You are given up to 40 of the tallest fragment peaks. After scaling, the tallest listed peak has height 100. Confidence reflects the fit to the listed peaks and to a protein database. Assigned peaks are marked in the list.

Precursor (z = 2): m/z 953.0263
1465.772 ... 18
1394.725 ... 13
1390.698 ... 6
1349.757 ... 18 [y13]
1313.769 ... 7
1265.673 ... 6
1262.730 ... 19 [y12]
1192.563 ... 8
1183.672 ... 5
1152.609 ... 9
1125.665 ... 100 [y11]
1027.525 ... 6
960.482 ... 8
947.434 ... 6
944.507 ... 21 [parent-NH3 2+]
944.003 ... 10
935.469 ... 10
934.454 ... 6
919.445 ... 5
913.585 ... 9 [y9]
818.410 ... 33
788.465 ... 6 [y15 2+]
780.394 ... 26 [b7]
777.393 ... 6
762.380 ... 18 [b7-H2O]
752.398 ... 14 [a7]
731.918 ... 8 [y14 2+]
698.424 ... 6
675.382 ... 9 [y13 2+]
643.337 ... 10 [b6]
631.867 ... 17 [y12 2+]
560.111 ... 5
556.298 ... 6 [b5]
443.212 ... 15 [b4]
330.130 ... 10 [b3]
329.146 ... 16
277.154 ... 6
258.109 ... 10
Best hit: AEELLSHPDALVVTAALR
Confidence in the match: 90%
Formula: C84H141N23O27; Error: +0.7 ppm; Intensity explained: 60%; Protein match: TIGR02270 family protein (MXAN_2095, Q1DAK0); Position in protein: 148-165; Stretches of unproven order: A1-E3, P8-D9, A10-R18
Probably mixed in: DAAAIAEIDGVVSFGKDTK/2 at m/z 953.99, with 258.11 (b3), 329.15 (b4), 1265.67 (y12), 1394.73 (y13)

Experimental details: Source species: Myxococcus xanthus DK 1622. Recorded for this sample: strain: DK1622 background; material: cells. enzyme=trypsin. The instrument in this experiment was Orbitrap Exploris 480; ions were fragmented by HCD.